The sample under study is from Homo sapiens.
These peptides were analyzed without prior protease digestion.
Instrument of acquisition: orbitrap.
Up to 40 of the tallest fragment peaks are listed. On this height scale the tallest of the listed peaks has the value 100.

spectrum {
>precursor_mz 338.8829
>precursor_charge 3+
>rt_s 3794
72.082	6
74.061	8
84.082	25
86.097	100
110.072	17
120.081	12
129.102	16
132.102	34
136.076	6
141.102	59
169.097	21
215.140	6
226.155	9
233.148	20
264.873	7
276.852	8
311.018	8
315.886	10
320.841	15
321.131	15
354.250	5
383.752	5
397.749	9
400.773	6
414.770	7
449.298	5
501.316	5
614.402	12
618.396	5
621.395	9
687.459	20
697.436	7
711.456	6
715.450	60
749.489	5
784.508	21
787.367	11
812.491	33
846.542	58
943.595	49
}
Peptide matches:
  APPKKFLTL - firm, 99%
Modified residues: none; Formula: C50H83N11O11; Theoretical neutral mass: 1013.6274 Da; Precursor mass error: -0.5 ppm; Matched intensity: 69%; Bonds covered: 6 of 8; Species: Homo sapiens; Neutral mass: 1013.627 Da
Marked peaks: y1 at 132.102 | y2 at 233.148 | y5 at 621.395 | y6 at 749.489 | y7 at 846.542 | y8 at 943.595 | b2 at 169.097 | y2-H2O at 215.140 | y7-H2O++ at 414.770 | a2 at 141.102 | int. PK at 226.155 | int. PKK at 354.250 | int. PKKF at 501.316 | int. PKKFL at 614.402 | int. PPKKFL at 711.456 | int. PKKFLT at 715.450 | immonium T at 74.061 | immonium K-NH3 at 84.082 | immonium L/I at 86.097 | immonium F at 120.081